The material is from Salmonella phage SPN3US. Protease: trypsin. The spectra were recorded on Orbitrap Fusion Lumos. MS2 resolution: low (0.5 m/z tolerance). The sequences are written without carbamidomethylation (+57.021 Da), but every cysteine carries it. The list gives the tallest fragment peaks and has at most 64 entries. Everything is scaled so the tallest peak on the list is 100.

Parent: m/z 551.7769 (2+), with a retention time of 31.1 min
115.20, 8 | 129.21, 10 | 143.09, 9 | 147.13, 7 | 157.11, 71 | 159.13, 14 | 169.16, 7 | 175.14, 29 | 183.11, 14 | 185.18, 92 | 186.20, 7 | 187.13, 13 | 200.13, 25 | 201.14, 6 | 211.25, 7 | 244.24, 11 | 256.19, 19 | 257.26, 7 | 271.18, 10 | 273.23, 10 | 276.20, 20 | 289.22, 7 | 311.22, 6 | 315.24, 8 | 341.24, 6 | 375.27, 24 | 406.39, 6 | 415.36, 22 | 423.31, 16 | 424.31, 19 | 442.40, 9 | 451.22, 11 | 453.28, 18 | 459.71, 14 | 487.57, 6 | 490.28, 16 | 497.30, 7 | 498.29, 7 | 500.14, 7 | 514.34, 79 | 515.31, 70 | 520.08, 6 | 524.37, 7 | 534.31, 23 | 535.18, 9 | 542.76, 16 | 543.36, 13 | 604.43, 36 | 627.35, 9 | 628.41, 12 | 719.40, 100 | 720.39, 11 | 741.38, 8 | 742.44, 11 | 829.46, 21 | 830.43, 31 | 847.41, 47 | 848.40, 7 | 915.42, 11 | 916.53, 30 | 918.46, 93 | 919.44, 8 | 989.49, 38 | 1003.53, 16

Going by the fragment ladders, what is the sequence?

Precursor at m/z 551.7769 and 2+, hence neutral mass 1101.539 Da.

For the y series, read from the C-terminus and start from water plus a proton (19.018):
y1 175.14: +156.12 = R
y2 276.20: +101.06 = T
y3 375.27: +99.07 = V
y4 490.28: +115.01 = D
y5 604.43: +114.15 = N
y6 719.40: +114.97 = D
y7 847.41: +128.01 = K/Q
y8 918.46: +71.05 = A
y9 989.49: +71.03 = A
Delta mass, final y ion to intact peptide (MH+): 113.06 = L/I

With a proton (1.007) as the starting point, the b ladder from the N-terminus reads:
b2 185.18: +184.17 = a gap (could be A + L/I, or P + S, in either order)
b3 256.19: +71.01 = A

LAAQDNDVTR is the matched peptide, and its calculated mass is 1101.541 Da. Telling L from I or K from Q takes more than these masses.

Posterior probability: 99%
Ion assignments: a2 or y1-H2O (157.11), y1 (175.14), b2 (185.18), b3 (256.19), y2 (276.20), y3 (375.27), y7++ (424.31), y8++ (459.71), y4 (490.28), parent-H2O++ (542.76), y5 (604.43), y6 (719.40), y6 iso1 (720.39), y7-H2O (829.46), y7-NH3 (830.43), y7 (847.41), y7 iso1 (848.40), y8 (918.46), y8 iso1 (919.44), y9 (989.49)